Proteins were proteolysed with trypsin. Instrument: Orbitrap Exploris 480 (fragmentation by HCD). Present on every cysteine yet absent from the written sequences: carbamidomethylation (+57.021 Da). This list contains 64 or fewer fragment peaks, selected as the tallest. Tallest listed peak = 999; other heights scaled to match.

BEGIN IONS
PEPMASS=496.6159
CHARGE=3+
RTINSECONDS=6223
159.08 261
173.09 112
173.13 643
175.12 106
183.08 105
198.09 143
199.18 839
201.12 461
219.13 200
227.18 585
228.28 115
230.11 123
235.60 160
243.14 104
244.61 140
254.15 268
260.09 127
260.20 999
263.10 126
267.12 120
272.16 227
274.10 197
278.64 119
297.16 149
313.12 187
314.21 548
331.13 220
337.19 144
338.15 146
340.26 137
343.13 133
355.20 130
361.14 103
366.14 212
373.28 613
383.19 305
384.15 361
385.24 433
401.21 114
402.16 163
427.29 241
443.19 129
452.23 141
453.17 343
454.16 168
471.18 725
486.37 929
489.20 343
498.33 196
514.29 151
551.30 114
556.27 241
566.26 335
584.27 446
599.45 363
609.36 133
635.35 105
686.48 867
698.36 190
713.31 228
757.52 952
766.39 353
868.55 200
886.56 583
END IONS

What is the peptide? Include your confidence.
AGTGDSIEASILILK
Reliability: near certain, 99%
Also possible: n/a

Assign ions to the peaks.
y2 260.20 | y3 373.28 | y4 486.37 | y5 599.45 | y6 686.48 | y7 757.52 | y8 886.56 | b3 230.11 | b5 402.16 | b6 489.20 | y8-H2O 868.55 | b6-H2O 471.18 | b7-H2O 584.27 | b8-H2O 713.31 | internal GT 159.08 | internal SI-CO 173.13 | internal IL-CO 199.18 | internal SI 201.12 | internal IL 227.18 | internal IE 243.14 | internal ASI-H2O 254.15 | internal GDS 260.09 | internal ASI 272.16 | internal TGD 274.10 | internal SIL 314.21 | internal GTGD 331.13 | internal ILI 340.26 | internal TGDS 361.14 | internal ASIL 385.24 | internal SILI 427.29

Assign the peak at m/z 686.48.
The peak at m/z 686.48 comes from y6, that is, the last 6 residues (SILILK), charge 1+.

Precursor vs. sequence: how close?
The mass error is +1.1 ppm, as the calculated m/z is 496.6154.

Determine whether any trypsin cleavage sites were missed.
It has none.

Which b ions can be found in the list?
b3, b5 and b6.